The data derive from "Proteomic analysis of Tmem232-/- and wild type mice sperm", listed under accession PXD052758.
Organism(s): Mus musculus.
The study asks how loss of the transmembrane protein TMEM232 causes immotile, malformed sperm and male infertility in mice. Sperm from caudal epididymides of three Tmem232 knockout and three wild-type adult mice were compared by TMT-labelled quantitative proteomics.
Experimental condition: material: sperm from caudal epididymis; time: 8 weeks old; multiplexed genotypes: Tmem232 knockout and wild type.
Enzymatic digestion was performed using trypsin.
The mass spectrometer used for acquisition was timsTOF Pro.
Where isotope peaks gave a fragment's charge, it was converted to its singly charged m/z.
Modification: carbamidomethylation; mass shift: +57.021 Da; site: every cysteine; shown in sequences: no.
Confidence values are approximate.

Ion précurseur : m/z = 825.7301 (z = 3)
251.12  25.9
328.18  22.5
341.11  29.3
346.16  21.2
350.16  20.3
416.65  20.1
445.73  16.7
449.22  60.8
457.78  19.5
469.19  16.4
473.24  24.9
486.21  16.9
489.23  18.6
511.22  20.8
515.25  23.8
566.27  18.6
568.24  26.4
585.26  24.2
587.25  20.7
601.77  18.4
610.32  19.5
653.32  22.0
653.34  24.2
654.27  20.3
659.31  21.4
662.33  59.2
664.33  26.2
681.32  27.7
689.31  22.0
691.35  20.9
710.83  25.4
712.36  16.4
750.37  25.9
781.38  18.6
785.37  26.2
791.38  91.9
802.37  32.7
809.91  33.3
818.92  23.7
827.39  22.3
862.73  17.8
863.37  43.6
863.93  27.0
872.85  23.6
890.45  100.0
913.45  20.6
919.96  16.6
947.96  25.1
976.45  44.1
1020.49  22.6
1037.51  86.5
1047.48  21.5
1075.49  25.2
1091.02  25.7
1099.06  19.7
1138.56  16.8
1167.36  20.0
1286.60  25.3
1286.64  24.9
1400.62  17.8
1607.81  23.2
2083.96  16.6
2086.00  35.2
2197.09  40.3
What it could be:
#1 FMIGNGENLVDFTFVENVVHGH, very high, 99%
Precursor error: -0.2 ppm; Share of listed intensity explained: 41%; Backbone bonds with an ion: 12 of 21; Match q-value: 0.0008; Observed mass: 2474.168 Da; Stretches of unproven order: F1-M2, N5-E7, V10-F12, N17-V19, H20-H22
What each peak is: 251.12 a2, 350.16 y3, 445.73 y8++, 449.22 b4, 662.33 y6, 750.37 y13++, 791.38 y7, 863.37 b8, 863.93 y15++, 890.45 y8, 947.96 y17-H2O++, 976.45 b9, 1020.49 y9-NH3, 1037.51 y9, 1138.56 y10, 2083.96 y19, 2197.09 y20